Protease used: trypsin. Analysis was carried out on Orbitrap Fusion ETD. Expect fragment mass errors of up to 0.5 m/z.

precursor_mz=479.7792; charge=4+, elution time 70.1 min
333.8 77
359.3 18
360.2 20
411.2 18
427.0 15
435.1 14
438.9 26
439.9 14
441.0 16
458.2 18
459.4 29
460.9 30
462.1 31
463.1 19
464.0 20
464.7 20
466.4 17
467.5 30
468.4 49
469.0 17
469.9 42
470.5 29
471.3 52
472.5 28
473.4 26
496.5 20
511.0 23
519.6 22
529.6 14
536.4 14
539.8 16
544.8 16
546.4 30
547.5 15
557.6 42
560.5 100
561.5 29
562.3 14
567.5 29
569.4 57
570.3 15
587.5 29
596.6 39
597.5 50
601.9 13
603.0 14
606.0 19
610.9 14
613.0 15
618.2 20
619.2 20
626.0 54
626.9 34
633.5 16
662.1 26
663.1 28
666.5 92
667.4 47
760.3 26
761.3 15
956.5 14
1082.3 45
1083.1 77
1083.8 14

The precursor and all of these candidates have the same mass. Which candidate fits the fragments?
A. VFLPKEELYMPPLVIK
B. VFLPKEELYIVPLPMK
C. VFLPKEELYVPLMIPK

VFLPKEELYMPPLVIK, listed as A. Number of matched b and y ions: 13 for A, 8 for B and 8 for C.

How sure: very high, 99%
Peak labels: 333.8 (y_6^2), 359.3 (y_3), 360.2 (b_3), 469.9 (b_8-H2O^2), 557.6 (y_14^3), 560.5 (b_9^2), 569.4 (y_5), 570.3 (y_5 iso1), 601.9 (y_10^2), 626.0 (b_10^2), 666.5 (y_6), 667.4 (y_6 iso1), 956.5 (b_8)